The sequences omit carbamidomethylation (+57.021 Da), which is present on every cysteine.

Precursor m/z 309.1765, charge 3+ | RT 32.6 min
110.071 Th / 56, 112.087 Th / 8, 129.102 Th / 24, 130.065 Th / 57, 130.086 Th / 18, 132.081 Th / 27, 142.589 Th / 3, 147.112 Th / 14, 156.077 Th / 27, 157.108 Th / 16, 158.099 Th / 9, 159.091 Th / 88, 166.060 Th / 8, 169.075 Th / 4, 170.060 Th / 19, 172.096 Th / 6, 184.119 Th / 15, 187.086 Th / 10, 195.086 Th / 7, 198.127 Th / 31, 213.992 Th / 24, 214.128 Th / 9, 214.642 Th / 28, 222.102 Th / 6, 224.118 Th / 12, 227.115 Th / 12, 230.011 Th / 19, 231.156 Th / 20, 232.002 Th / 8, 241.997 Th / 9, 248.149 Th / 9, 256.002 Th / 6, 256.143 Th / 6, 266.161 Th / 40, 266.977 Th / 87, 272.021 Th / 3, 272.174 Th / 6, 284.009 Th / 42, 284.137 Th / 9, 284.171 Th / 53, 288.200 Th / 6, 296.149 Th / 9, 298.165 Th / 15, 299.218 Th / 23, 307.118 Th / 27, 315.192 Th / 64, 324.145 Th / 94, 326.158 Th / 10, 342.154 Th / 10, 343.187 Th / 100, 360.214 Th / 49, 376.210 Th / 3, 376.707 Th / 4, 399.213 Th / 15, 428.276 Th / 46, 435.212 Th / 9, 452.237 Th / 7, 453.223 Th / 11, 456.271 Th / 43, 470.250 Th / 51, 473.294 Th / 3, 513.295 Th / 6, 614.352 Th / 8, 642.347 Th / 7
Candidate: RWIWHK 0.75
Annotation: 110.071 imm(H) | 112.087 imm(R-NH3) | 129.102 y1-H2O | 130.086 y1-NH3 | 142.589 y2²⁺ | 147.112 y1 | 159.091 imm(W) | 172.096 b2²⁺ | 227.115 y3-NH3²⁺ | 266.161 y2-H2O | 284.171 y2 | 315.192 a2 | 326.158 b2-NH3 | 343.187 b2 | 428.276 a3 | 452.237 y3-H2O | 453.223 y3-NH3 | 456.271 b3 | 470.250 y3 | 614.352 a4 | 642.347 b4

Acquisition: The biological source of the sample is Homo sapiens. The proteins had been digested by trypsin. Precursors were fragmented using HCD.